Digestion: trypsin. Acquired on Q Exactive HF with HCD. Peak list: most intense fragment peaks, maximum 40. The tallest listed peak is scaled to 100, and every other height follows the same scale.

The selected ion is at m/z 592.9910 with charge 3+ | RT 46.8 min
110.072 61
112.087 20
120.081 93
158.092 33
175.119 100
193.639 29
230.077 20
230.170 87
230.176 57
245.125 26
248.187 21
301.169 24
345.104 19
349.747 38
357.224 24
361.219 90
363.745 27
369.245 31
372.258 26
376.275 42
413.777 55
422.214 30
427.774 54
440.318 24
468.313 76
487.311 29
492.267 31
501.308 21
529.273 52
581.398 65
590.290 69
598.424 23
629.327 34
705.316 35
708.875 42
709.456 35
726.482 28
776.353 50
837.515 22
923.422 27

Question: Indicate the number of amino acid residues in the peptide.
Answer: A total of 13 residues.

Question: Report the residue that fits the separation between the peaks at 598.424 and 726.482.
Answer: Spacing 128.058 -> glutamine (Q), residue mass 128.059.

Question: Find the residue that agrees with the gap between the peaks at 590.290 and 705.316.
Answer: For a gap of 115.026, the match is aspartate (D), with residue mass 115.027.

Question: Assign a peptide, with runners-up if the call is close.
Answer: [+229.1629]-RVLQQFADNDVSR
Estimated confidence: near certain
Next best: n/a

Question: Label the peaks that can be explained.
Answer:
175.119,y1
120.081,immonium F
361.219,y3
230.170,cleaved tag
468.313,b2-17
590.290,y5
581.398,b3-17
427.774,b5^2
776.353,y7
708.875,b10^2
709.456,b4-17
705.316,y6
158.092,y1-17
193.639,b1^2
726.482,b4
923.422,y8
363.745,b4^2
245.125,y2-17
598.424,b3
837.515,b5-17
501.308,b6^2
230.077,int(DN)
112.087,immonium R-17
345.104,int(DND)

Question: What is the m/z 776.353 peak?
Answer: m/z 776.353, ion y7, the last 7 residues (ADNDVSR), charge 1+.

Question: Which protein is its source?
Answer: Peroxisomal multifunctional enzyme type 2 (HSD17B4, P51659), residues 543 to 555.